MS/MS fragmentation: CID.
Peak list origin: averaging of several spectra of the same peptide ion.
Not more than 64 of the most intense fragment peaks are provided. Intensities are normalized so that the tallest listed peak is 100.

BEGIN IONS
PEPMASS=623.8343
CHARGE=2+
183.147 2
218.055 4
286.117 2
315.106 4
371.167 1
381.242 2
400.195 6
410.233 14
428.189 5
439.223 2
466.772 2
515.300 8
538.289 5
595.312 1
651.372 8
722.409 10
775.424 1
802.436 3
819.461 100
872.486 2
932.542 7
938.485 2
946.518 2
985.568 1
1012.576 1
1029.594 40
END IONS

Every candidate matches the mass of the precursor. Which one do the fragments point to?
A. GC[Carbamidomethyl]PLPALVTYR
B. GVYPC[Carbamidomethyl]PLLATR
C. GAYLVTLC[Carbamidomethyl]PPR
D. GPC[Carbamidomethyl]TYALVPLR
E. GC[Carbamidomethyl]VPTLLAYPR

A, which is GC[Carbamidomethyl]PLPALVTYR. Ion matches (b and y): 14 for A, 1 for B, 1 for C, 4 for D and 4 for E.

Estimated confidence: 99%
Matched peaks: b2 at 218.055, b3 at 315.106, internal C[Carbamidomethyl]PL at 371.167, internal PALV at 381.242, a4 at 400.195, y7^2 at 410.233, b4 at 428.189, y3 at 439.223, y8^2 at 466.772, y9^2 at 515.300, y4 at 538.289, y10^2 at 595.312, y5 at 651.372, y6 at 722.409, y7-NH3 at 802.436, y7 at 819.461, y8 at 932.542, y9-NH3 at 1012.576, y9 at 1029.594